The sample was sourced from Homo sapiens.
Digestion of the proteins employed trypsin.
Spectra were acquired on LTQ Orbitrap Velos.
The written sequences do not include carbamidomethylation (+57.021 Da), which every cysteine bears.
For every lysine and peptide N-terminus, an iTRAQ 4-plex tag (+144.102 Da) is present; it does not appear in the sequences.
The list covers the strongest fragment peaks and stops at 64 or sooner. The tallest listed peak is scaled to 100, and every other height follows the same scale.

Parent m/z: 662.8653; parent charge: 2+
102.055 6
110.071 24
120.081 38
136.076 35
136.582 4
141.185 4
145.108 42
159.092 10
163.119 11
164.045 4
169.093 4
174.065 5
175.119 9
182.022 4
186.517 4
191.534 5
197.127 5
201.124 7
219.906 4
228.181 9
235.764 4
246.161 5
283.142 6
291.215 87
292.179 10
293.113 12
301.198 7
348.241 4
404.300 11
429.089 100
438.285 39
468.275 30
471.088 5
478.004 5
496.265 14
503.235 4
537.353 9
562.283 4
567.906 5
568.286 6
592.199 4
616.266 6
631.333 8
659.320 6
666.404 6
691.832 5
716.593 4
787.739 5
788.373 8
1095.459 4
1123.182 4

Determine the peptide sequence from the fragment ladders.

Precursor m/z = 662.8653, charge = 2+, neutral mass = 1323.716 Da.

y series (read from the C-terminus; start 19.018, water plus a proton):
y1 291.215: +272.197 = K(+144.10)
y2 438.285: +147.070 = F
y3 537.353: +99.068 = V
y4 666.404: +129.051 = E
The gap from the last y ion to the whole peptide (MH+) is 658.32, which corresponds to an unassigned stretch

With a proton (1.007) as the starting point, the b ladder from the N-terminus reads:
b1 292.179: +291.172 = F with the terminal +144.10
b3 496.265: +204.086 = a gap that could be F + G
b4 659.320: +163.055 = Y
b5 788.373: +129.053 = E
Gap between the last b ion and the whole peptide (MH+, less water): 518.34 = an unassigned stretch

Sequence with mass gaps: F[204.086 Da]YEVFK.

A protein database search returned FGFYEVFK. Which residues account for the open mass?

204.086 Da is GF, whose residues add up to 204.090.
Whole peptide: calculated 1323.711 Da, measured 1323.716.

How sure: 99%
Annotation:
y1 291.215
y2 438.285
y3 537.353
y4 666.404
b1 292.179
b3 496.265
b4 659.320
b5 788.373
a3 468.275
a4 631.333
internal-YE 293.113
imm E 102.055
imm F 120.081
imm Y 136.076